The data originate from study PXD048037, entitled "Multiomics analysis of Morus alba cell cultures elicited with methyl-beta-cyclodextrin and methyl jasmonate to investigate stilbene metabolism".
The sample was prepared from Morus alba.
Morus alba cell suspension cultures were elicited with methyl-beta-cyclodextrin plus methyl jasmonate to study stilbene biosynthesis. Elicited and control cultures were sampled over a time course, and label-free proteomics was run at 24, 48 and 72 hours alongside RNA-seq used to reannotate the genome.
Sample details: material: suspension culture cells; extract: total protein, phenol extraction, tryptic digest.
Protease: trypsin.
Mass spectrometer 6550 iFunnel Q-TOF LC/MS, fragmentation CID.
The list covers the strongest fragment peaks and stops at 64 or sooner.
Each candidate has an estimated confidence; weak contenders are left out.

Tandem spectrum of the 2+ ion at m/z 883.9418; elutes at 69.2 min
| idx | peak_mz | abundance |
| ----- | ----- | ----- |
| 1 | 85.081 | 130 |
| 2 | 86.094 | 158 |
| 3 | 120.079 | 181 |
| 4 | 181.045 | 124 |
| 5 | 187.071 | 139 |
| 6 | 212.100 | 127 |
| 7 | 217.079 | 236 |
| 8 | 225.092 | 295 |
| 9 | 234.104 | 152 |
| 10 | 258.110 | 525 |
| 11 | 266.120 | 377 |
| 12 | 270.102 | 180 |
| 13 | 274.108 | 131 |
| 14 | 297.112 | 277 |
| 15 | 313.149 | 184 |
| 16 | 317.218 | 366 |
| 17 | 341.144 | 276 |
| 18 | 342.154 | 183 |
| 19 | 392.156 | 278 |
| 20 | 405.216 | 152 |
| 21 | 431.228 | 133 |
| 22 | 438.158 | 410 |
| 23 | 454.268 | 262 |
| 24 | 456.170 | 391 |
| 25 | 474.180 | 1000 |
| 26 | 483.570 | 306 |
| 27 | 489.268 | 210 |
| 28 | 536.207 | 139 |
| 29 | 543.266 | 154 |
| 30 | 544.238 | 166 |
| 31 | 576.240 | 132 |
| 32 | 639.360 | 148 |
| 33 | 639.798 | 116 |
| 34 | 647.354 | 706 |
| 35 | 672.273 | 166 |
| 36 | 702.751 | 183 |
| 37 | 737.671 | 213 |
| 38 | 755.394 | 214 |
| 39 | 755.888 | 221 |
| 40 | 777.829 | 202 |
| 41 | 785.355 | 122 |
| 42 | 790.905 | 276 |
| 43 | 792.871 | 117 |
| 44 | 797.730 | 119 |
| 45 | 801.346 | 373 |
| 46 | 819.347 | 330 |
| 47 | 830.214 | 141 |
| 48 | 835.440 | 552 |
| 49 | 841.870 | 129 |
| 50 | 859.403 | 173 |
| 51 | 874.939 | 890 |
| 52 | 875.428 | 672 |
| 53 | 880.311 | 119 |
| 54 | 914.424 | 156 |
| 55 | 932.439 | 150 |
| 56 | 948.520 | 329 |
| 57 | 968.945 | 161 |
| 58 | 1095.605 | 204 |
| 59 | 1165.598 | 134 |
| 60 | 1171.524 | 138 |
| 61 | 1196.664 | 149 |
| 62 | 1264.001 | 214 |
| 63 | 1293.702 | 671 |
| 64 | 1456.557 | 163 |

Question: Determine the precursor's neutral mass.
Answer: Multiplying (m/z − 1.00728) by 2 gives a neutral mass of 1765.869 Da.

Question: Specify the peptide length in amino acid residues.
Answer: Peptide length = 16 residues.

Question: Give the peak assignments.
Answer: 86.094 [Imm-L/I]; 120.079 [Imm-F]; 187.071 [b2]; 258.110 [b3]; 317.218 [y3]; 341.144 [b4-H2O]; 456.170 [b5-H2O]; 474.180 [b5]; 647.354 [y11^2]; 672.273 [b7]; 755.394 [y13^2]; 790.905 [y14^2]; 801.346 [b8-H2O]; 819.347 [b8]; 835.440 [y7]; 874.939 [precursor-H2O^2]; 875.428 [precursor-NH3^2]; 914.424 [b9-H2O]; 932.439 [b9]; 948.520 [y8]; 1095.605 [y9]; 1196.664 [y10]; 1293.702 [y11]

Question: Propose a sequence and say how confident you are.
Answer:
#1 EGATDPTFIYFAHGLK (confident)

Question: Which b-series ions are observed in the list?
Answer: b2, b3, b5, b7, b8 and b9.

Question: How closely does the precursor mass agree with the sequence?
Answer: Theoretical m/z = 883.9410, thus error = +0.9 ppm.

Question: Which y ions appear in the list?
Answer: y3, y7, y8, y9, y10, y11, y13 and y14.

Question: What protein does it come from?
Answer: Translationally-controlled tumor protein homolog (L484_023512, W9RVE9, Morus notabilis), residues 149 to 164.